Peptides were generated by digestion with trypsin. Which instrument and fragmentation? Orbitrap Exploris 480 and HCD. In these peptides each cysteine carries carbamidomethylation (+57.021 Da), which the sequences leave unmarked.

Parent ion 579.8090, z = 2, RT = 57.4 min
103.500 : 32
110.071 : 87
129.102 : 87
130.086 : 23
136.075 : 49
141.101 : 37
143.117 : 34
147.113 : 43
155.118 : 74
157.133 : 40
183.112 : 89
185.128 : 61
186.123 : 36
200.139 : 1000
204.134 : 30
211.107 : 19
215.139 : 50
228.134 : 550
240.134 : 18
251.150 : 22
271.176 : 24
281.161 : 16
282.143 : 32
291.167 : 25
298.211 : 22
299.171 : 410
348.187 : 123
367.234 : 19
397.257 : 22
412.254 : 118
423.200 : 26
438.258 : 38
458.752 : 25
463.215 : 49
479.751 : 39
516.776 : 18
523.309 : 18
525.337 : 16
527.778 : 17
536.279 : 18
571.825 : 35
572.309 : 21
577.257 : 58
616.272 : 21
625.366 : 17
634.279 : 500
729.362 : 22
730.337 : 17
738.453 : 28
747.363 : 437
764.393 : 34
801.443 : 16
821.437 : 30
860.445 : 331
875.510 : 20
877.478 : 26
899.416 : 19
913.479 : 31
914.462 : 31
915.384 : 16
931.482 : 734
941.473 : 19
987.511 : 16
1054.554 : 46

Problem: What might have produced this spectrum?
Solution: NIALLGNDGSGK
Probability: 0.99

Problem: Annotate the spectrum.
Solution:
| m/z | ion |
|---|---|
| 147.113 | y1 |
| 204.134 | y2 |
| 291.167 | y3 |
| 348.187 | y4 |
| 463.215 | y5 |
| 577.257 | y6 |
| 634.279 | y7 |
| 747.363 | y8 |
| 860.445 | y9 |
| 931.482 | y10 |
| 228.134 | b2 |
| 299.171 | b3 |
| 412.254 | b4 |
| 525.337 | b5 |
| 129.102 | y1-H2O |
| 130.086 | y1-NH3 |
| 186.123 | y2-H2O |
| 616.272 | y7-H2O |
| 730.337 | y8-NH3 |
| 913.479 | y10-H2O |
| 914.462 | y10-NH3 |
| 211.107 | b2-NH3 |
| 281.161 | b3-H2O |
| 282.143 | b3-NH3 |
| 200.139 | a2 |
| 271.176 | a3 |
| 157.133 | int IA-CO |
| 185.128 | int IA |
| 298.211 | int IAL |

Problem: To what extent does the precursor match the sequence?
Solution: Calculation gives m/z 579.8093, hence an error of -0.5 ppm.

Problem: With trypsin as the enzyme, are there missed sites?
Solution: No, none.